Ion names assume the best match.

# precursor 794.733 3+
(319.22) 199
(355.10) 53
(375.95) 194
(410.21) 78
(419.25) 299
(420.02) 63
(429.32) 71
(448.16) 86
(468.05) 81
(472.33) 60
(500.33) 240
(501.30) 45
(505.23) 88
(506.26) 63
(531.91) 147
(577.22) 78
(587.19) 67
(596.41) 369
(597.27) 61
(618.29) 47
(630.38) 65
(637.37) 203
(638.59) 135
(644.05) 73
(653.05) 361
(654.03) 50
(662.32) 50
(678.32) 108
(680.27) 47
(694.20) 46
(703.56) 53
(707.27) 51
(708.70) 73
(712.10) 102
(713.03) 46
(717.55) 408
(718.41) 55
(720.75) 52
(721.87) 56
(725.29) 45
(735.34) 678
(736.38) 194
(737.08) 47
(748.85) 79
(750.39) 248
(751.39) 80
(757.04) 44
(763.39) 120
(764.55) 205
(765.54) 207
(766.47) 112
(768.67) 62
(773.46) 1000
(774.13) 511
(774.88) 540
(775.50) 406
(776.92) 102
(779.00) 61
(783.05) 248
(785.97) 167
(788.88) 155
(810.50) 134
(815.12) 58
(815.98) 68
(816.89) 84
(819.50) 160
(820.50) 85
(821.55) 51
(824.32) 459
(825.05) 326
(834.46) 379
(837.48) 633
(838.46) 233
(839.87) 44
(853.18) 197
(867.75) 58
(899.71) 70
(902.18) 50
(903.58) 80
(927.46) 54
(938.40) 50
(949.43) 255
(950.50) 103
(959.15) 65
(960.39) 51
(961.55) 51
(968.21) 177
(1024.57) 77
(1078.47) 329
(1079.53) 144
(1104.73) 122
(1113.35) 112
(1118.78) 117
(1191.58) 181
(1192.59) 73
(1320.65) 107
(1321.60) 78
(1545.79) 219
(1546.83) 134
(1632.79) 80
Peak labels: y3+ +LC(+57.02)R at 448.16 | y4+ +E at 577.22 | y5+ +T at 678.32 | y6+ +G at 735.34 | y7+ +V at 834.46 | y8+ +D at 949.43 | y9+ +E at 1078.47 | y10+ +L at 1191.58 | y11+ +E at 1320.65 | y13+ +PQ at 1545.79 | y13++ at 773.46 | y14+ +S at 1632.79 | y14++ at 816.89 | b3+ +(+229.16)-AAG at 429.32 | b4+ +A at 500.33 | b5+ +H at 637.37 | b5++ at 319.22 | b6+ +L at 750.39 | b6++ at 375.95 | b7+ +S at 837.48 | b7++ at 419.25 | b8++ +P at 468.05 | b9++ +Q at 531.91 | b11++ +EL at 653.05 | b12++ +E at 717.55 | b13++ +D at 774.88 | b14++ +V at 824.32 | b15++ +G at 853.18 | b16++ +T at 903.58 | b17++ +E at 968.21 | b18++ +L at 1024.57 | b19++ +C(+57.02) at 1104.73 | y13-H2O++ at 764.55 | b7-H2O+ at 819.50 | a4+ at 472.33 | y10++ or b10++ at 596.41 | precursor-H2O+++ at 788.88 | b4+ 13C at 501.30 | y6+ 13C at 736.38 | b6+ 13C at 751.39 | b7-H2O+ 13C at 820.50 | b7+ 13C at 838.46 | y8+ 13C at 950.50 | y9+ 13C at 1079.53 | y10+ 13C at 1192.59 | y11+ 13C at 1321.60 | y13+ 13C at 1546.83
Shortlist:
- (+229.16)-AAGAHLSPQELEDVGTELC(+57.02)R - near certain
Formula: C97[13C]4H165N28[15N]O35S
Calculated monoisotopic mass: 2381.1848 Da
Explained intensity: 67%
Backbone bonds with an ion: 17 of 19
Source protein: 60 kDa lysophospholipase (Aspg, O88202)
Protein positions: 485-504
Taxon: Rattus norvegicus
Measured neutral mass: 2381.177 Da
Stretches of unproven order: A1-G3

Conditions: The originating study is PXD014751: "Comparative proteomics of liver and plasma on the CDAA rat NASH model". The sample was taken from Rattus norvegicus. Conditions of this sample: strain: Han Wistar (RjHan:WI); time: 12 weeks on diet; diet: CDAA and CSAA animals mixed in one TMT plex. Proteins were proteolysed with trypsin. Spectra from Orbitrap Fusion Lumos, fragmentation method CID. The fragment scans are low resolution (about ±0.5 m/z).